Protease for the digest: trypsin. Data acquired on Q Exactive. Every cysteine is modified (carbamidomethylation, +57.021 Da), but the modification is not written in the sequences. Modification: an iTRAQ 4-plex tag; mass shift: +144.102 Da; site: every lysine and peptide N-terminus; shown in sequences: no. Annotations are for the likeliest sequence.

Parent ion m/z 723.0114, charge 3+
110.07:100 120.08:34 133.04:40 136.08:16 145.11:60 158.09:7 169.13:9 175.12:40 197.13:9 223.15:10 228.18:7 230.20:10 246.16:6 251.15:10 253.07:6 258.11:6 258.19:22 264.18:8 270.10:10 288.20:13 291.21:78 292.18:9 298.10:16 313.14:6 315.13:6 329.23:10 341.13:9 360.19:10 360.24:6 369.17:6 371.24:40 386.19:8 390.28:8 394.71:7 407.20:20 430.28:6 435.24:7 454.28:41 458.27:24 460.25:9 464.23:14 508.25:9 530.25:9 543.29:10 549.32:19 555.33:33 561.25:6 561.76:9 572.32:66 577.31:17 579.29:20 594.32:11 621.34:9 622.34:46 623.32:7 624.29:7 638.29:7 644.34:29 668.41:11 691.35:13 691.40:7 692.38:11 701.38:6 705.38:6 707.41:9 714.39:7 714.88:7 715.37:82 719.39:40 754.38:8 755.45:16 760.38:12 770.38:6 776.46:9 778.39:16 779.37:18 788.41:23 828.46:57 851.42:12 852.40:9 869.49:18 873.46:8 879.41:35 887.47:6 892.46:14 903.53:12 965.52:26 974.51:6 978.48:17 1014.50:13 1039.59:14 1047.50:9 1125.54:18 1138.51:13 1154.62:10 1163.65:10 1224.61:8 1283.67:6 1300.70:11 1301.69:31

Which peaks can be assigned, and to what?
Imm-H 110.07, y7-CH4SO 715.37, b4 572.32, intact tag 145.11, y8-CH4SO 828.46, y1 175.12, Imm-C(cam) 133.04, b5 719.39, y3-CH4SO 371.24, b6 879.41, Imm-F 120.08, y6-CH4SO 644.34, y9-CH4SO 965.52, b3 458.27, b1 258.19, y7 779.37, y10-CH4SO 1125.54, b7 978.48, y8 892.46, y2 288.20, b8 1138.51, a6 851.42, a1 230.20, y5-CH4SO 543.29, b2 329.23, y11-CH4SO 1224.61, y1-NH3 158.09, y3 435.24, b9^2 638.29, b5-H2O 701.38, AEN internal 315.13, a3 430.28

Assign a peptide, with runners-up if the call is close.
LAENFCVCHLATGDM[Oxidation]LR
Match confidence: 99%

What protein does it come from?
Adenylate kinase 2, mitochondrial (Ak2, Q9WTP6), residues 35 to 51.